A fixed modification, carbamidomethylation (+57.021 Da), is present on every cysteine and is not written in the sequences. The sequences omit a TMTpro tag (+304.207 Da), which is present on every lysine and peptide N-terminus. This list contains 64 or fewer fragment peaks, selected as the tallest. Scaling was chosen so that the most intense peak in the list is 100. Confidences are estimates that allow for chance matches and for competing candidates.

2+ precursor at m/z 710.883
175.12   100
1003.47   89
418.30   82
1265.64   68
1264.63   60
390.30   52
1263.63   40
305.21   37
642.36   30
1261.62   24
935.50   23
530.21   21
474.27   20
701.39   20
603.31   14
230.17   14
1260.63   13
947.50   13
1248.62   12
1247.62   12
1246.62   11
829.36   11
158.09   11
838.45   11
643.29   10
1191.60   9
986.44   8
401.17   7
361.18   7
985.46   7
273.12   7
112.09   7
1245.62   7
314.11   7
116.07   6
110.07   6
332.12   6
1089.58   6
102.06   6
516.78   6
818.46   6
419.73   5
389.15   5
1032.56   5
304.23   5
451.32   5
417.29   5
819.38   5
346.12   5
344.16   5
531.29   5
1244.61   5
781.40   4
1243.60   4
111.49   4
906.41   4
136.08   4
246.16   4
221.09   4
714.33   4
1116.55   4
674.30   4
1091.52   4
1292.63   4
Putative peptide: IPSSEEIADR - 0.70 or IPSTDEIADR - 0.30
The evidence is split between these peptides.
Neutral mass: 1419.751 Da
Peak assignments (top candidate):
102.06 immonium E
112.09 immonium R-17
158.09 y1-17
175.12 y1
273.12 y2-17
305.21 tag ion
344.16 y3-17
346.12 SEE internal
361.18 y3
390.30 a1
401.17 PSSE internal
418.30 b1
474.27 y4
530.21 PSSEE internal
603.31 y5
643.29 PSSEEI internal
818.46 b5
819.38 y7
906.41 y8
947.50 b6
985.46 y9-18
986.44 y9-17
1003.47 y9

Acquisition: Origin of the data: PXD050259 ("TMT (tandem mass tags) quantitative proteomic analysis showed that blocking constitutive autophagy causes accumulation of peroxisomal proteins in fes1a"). Sample: Arabidopsis thaliana. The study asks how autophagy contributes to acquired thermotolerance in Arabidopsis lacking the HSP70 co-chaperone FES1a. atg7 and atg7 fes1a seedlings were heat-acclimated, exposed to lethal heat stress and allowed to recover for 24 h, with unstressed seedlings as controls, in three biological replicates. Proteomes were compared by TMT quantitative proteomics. Sample details: material: seedlings; medium: MS solid medium. Proteins were subjected to digestion with trypsin. The instrument in this experiment was Q Exactive HF; ions were fragmented by HCD.